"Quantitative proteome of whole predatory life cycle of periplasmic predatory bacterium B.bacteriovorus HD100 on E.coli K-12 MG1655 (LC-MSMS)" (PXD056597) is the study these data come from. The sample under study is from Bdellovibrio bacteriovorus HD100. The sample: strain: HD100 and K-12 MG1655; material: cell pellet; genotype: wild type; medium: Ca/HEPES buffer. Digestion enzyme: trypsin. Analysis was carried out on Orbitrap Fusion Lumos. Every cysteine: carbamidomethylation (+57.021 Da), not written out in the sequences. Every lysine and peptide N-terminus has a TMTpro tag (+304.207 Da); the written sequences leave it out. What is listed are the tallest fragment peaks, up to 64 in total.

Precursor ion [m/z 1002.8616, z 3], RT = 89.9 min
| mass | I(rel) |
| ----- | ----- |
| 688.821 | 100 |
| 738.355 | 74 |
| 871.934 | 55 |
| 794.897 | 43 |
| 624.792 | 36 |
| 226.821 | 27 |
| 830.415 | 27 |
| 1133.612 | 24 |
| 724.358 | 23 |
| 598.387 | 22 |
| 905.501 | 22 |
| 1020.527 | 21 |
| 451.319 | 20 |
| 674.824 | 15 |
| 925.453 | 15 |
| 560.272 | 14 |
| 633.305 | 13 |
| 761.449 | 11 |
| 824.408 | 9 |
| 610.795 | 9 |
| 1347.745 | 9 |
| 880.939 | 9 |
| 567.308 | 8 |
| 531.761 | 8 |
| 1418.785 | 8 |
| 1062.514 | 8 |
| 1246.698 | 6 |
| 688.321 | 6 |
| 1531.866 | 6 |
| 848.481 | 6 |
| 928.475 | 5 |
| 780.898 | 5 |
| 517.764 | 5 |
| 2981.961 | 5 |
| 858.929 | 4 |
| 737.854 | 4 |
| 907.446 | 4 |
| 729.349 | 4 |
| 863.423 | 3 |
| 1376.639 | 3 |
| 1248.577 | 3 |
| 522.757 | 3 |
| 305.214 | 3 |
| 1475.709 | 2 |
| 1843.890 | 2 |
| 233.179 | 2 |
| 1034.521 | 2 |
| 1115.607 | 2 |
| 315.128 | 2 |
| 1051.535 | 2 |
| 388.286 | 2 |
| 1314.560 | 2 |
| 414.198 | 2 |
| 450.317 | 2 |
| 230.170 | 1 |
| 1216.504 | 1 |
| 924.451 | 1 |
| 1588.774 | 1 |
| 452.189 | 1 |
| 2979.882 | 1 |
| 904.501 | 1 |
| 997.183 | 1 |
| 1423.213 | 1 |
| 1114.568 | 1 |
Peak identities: [(451.319, "y_1 +K"), (598.387, "y_2 +F"), (761.449, "y_3 +Y"), (848.481, "y_4 +S"), (905.501, "y_5 +G"), (1020.527, "y_6 +D"), (1133.612, "y_7 +L"), (1246.698, "y_8 +I"), (1347.745, "y_9 +T"), (1418.785, "y_10 +A"), (1531.866, "y_11 +L"), (567.308, "b_2 +FD"), (824.408, "b_4 +EQ"), (925.453, "b_5 +T"), (1062.514, "b_6 +H"), (531.761, "b_6^2"), (560.272, "b_7^2 +G"), (1248.577, "b_8 +E"), (624.792, "b_8^2"), (1376.639, "b_9 +Q"), (688.821, "b_9^2"), (1475.709, "b_10 +V"), (738.355, "b_10^2"), (1588.774, "b_11 +L"), (794.897, "b_11^2"), (830.415, "b_12^2 +A"), (880.939, "b_13^2 +T"), (1051.535, "b_16^2 +ILD"), (1115.607, "y_7-18"), (907.446, "b_5-18"), (522.757, "b_6-18^2"), (729.349, "b_10-18^2"), (871.934, "b_13-18^2"), (928.475, "b_14-18^2"), (1034.521, "a_6"), (997.183, "p-17^3"), (315.128, "internal GEQ"), (414.198, "internal GEQV"), (452.189, "internal HGEQ"), (305.214, "whole tag")]
Likeliest peptide: FDEQTHGEQVLATILDGSYFK (confidence 99%)
Mods: only the fixed ones
Elemental formula: C124[13C]14H210N28[15N]4O42
Explained intensity: 81%
Cleavages seen: 18 of 20
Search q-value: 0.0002
Order taken from the database: F1-D2, E3-Q4